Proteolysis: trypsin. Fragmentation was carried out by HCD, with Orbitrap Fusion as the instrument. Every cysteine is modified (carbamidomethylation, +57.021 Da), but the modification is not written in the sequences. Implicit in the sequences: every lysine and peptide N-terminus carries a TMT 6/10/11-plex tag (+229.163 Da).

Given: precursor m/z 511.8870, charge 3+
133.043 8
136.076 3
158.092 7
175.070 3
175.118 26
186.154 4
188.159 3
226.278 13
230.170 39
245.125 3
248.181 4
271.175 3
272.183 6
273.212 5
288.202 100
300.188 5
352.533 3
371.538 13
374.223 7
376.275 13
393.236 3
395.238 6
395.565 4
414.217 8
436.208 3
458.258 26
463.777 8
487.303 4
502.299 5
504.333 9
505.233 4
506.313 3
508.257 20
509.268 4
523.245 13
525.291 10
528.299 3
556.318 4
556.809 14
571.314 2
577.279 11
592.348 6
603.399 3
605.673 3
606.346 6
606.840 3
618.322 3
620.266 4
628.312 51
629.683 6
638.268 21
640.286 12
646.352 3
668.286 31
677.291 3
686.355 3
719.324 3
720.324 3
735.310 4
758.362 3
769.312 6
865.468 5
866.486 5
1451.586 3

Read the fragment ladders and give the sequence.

Precursor m/z = 511.8870, charge = 3+, neutral mass = 1532.639 Da.

Starting from water plus a proton (19.018), the y series reads from the C-terminus:
y1 175.118: +156.100 = R
y ion 436.208: +261.090 = a gap that fits C(+57.02) + T, or M(+15.99) + N (order open)
y ion 523.245: +87.037 = S
y ion 638.268: +115.023 = D
y ion 769.312: +131.044 = M
Gap between the last y ion and the whole peptide (MH+): 764.33 = a gap of unknown composition

b series, read from the N-terminus, starting from a proton (1.007):
b1 393.236: +392.229 = Y with the terminal +229.16
b2 508.257: +115.021 = D
b3 668.286: +160.029 = C(+57.02)

Given the precursor mass, the b ion at 668.286 and the y ion at 769.312 break bonds that are 97.06 apart: P

The steps fix YDCPMDS<gap 261.090>R, where a mass stands for residues that they leave open.

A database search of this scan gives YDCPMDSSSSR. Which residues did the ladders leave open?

- SSS: calculated 261.096, observed 261.090
Total: 1532.644 Da calculated, 1532.639 Da from the precursor.

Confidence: 0.99
Assigned peaks:
imm(C(cam))	133.043
imm(Y)	136.076
y1-NH3	158.092
y1	175.118
cleaved tag	230.170
y2-NH3	245.125
b1	393.236
y4	436.208
y5-H2O	505.233
b2	508.257
y5	523.245
y6-H2O	620.266
y6	638.268
a3	640.286
b3	668.286
y7	769.312